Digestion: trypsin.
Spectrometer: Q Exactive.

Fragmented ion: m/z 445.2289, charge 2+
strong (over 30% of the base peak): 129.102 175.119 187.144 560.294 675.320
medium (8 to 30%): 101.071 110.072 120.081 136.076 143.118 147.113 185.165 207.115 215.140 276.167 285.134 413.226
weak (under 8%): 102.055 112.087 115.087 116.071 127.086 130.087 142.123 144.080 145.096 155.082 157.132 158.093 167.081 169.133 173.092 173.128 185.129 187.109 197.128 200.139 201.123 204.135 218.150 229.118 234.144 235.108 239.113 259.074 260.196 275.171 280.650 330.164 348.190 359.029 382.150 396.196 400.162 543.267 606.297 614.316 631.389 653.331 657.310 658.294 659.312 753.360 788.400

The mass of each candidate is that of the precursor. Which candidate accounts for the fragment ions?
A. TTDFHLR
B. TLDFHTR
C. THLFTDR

Option B, TLDFHTR.

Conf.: 99%
Matched peaks: 110.07 imm H | 112.09 imm R-NH3 | 120.08 imm F | 158.09 y1-NH3+ | 175.12 y1+ | 187.14 a2+ | 197.13 b2-H2O+ | 201.12 internal LD-CO | 215.14 b2+ | 229.12 internal LD | 239.11 internal HT | 276.17 y2+ | 280.65 y4++ | 285.13 internal FH | 330.16 b3+ | 396.20 y3-NH3+ | 400.16 internal DFH | 413.23 y3+ | 543.27 y4-NH3+ | 560.29 y4+ | 657.31 y5-H2O+ | 658.29 y5-NH3+ | 675.32 y5+ | 788.40 y6+